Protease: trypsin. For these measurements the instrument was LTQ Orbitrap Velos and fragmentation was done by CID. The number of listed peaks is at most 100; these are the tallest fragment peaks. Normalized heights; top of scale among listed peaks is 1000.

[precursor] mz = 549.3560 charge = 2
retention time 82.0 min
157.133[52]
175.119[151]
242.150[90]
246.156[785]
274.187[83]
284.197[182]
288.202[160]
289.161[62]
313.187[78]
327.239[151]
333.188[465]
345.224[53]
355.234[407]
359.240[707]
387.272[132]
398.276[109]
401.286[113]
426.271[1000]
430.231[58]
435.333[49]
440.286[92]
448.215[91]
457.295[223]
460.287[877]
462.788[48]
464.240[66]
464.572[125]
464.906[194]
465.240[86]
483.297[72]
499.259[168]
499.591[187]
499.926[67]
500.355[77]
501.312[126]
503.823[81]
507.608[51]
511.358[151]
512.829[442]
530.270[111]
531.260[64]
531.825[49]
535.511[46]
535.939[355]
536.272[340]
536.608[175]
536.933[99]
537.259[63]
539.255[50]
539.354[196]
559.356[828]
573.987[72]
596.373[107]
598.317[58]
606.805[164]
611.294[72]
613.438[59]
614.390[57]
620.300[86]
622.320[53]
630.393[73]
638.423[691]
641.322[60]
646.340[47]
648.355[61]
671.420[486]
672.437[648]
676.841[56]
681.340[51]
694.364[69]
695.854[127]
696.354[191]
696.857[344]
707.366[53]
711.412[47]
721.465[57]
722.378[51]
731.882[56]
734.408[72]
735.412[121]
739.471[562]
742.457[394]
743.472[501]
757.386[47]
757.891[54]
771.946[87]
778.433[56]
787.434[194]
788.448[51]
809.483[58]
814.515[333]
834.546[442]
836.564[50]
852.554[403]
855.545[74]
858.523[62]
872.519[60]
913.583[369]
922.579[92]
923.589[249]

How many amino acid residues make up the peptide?
Length: 11 residues.

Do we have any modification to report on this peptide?
No modification to report.

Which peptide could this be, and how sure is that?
{"AIVAAIVTLAR": 0.99}

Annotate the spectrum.
426.271 → b5
460.287 → y4
559.356 → y5
246.156 → y2
359.240 → y3
638.423 → b7
672.437 → y6
739.471 → b8
743.472 → y7
834.546 → b9-H2O
355.234 → b4
852.554 → b9
913.583 → y9
814.515 → y8
923.589 → b10
457.295 → y9(2+)
539.354 → b6
284.197 → b3
175.119 → y1
327.239 → a4
511.358 → a6
398.276 → a5
242.150 → VAA internal
721.465 → b8-H2O
157.133 → a2

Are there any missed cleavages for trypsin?
Zero.

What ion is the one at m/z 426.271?
m/z 426.271 is due to b5, that is, the first 5 residues (AIVAA), charge 1+.

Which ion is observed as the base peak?
The ion at m/z 426.271 is b5, corresponding to the first 5 residues (AIVAA), charge 1+.

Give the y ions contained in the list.
y1, y2, y3, y4, y5, y6, y7, y8 and y9.